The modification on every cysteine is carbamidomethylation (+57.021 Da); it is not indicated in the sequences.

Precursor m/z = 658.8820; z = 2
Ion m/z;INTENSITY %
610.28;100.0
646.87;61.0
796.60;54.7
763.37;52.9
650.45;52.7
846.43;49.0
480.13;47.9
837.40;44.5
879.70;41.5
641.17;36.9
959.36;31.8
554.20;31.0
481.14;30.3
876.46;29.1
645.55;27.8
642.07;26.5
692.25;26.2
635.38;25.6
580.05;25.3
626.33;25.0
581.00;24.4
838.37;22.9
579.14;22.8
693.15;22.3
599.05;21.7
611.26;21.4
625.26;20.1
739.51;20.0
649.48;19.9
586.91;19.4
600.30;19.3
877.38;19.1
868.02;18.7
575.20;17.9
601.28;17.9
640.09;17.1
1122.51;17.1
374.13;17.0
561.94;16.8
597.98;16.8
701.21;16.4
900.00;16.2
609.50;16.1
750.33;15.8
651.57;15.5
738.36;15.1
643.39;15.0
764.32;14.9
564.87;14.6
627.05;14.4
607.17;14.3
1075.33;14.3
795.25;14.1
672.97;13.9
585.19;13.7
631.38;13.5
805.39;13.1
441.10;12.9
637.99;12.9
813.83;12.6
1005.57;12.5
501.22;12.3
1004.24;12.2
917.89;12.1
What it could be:
1. GLAAQLALVDAFK - 99%
Precursor mass error: -0.4 ppm
Cleavages seen: 5 of 12
Neutral mass: 1315.749 Da
Order not shown by the fragments: G1-Q5, D10-K13
Fragment annotation:
441.10 → b5
480.13 → y4
554.20 → b6
579.14 → y5
607.17 → b7-H2O
625.26 → b7
692.25 → y6
738.36 → b8
763.37 → y7
764.32 → y7 isotope
837.40 → b9
838.37 → b9 isotope
876.46 → y8
877.38 → y8 isotope

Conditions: The proteins underwent trypsin digestion. Fragmentation = CID. Low-resolution MS/MS; allow 0.5 m/z on fragment masses.